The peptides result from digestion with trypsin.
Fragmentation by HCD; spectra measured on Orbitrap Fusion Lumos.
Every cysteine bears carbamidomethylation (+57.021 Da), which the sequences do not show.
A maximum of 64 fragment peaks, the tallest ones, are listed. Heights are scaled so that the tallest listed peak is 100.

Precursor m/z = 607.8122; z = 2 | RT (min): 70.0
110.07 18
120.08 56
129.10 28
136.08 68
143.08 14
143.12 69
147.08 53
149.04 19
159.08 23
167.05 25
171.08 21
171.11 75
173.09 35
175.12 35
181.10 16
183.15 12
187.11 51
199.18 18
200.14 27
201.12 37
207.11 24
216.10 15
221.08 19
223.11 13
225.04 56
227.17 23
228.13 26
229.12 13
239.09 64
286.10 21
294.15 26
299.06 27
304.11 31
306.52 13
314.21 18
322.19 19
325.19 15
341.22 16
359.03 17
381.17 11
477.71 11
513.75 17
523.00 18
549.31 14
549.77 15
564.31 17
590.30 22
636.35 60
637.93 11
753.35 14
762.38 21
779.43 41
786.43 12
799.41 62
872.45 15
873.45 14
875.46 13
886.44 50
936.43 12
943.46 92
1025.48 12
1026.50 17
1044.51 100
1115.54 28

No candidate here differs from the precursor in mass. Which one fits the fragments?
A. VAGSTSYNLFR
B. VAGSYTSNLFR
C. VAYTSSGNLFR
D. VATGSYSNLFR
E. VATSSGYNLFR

(D)

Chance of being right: 0.99
Marked peaks: 120.08 -> immonium F | 136.08 -> immonium Y | 143.12 -> a2 | 159.08 -> int(TG) | 171.11 -> b2 | 173.09 -> int(AT) | 175.12 -> y1 | 200.14 -> int(NL-CO) | 228.13 -> int(NL) | 322.19 -> y2 | 513.75 -> y9-H2O²⁺ | 549.31 -> y4 | 549.77 -> y10-NH3²⁺ | 636.35 -> y5 | 799.41 -> y6 | 886.44 -> y7 | 943.46 -> y8 | 1026.50 -> y9-H2O | 1044.51 -> y9 | 1115.54 -> y10